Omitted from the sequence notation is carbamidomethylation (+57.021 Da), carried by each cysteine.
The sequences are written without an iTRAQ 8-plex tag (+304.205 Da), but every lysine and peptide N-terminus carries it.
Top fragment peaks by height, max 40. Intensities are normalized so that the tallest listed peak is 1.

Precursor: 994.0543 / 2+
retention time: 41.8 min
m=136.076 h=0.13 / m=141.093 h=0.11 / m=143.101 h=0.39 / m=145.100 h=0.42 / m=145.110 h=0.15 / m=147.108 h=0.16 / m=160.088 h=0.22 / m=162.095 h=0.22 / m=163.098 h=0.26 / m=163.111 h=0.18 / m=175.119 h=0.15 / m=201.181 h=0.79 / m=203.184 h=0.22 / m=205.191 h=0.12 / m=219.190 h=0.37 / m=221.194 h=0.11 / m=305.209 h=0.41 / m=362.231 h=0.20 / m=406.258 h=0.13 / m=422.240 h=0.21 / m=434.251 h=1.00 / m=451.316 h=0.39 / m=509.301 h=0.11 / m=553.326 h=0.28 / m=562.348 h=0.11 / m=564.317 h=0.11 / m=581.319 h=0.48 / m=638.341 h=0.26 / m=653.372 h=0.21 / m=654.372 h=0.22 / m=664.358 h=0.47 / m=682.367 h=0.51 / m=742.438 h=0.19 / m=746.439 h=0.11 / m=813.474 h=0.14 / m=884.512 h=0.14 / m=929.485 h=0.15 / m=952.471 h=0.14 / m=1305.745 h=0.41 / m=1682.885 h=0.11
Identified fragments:
imm(Y)	136.08
intact tag	305.21
a1	406.26
internal PPVQ	422.24
b1	434.25
y1	451.32
a2	553.33
y2-NH3	562.35
b2	581.32
y9++	653.37
a3	654.37
b3-H2O	664.36
b3	682.37
y3	742.44
y4	813.47
y5	884.51
y9	1305.75
Sequence: EFTPPVQAAYQK
Assignment confidence: very strong
Alternative assignments: n/a
Molecular formula: C78[13C]14H143N21[15N]2O25; Calculated monoisotopic mass: 1986.1036 Da; Precursor mass error: -4.8 ppm; Intensity explained: 52%; Bonds covered: 7 of 11; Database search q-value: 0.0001; From protein: Hemoglobin subunit beta (HBB, P68871); Protein positions: 122-133; Order taken from the database: P4-Q7, Y10-Q11

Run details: The sample is from Homo sapiens. The proteins had been digested by trypsin. Acquisition instrument: Q Exactive.